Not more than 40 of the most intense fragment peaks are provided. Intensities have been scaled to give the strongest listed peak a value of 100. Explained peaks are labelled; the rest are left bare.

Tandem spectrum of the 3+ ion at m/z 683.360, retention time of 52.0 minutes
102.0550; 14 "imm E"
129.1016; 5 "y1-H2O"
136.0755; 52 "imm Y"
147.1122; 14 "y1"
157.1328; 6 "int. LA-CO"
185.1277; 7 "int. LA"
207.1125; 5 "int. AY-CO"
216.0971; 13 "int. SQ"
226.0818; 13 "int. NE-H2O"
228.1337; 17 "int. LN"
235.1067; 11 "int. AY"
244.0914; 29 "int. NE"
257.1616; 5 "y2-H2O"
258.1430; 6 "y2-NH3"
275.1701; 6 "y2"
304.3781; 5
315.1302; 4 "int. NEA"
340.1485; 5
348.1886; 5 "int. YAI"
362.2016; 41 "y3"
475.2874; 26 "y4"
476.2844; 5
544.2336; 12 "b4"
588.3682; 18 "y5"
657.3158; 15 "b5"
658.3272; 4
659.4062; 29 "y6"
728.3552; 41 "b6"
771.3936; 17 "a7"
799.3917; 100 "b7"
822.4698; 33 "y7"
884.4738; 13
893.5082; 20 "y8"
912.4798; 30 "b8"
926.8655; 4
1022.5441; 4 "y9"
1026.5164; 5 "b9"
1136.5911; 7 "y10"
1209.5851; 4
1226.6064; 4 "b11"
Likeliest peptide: REEELAALNEAYAILSQK [secure]
Molecular formula: C89H146N24O31; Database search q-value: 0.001; Protein: Uncharacterized protein (PCOR1329_LOCUS10632, A0ABN9QC43); Measured neutral mass: 2047.058 Da; Order taken from the database: R1-E4

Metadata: This one is from Prorocentrum donghaiense. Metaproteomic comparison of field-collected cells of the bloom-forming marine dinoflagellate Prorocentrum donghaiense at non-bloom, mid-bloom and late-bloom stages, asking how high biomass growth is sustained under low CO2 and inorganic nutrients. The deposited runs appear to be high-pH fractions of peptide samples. Recorded for this sample: material: cells (field phytoplankton); setting: coastal sea, dinoflagellate bloom area; extract: tryptic peptides, high-pH reversed-phase fraction. Peptides were generated by digestion with trypsin. Peptides were fragmented with HCD and the spectra were recorded on Q Exactive HF.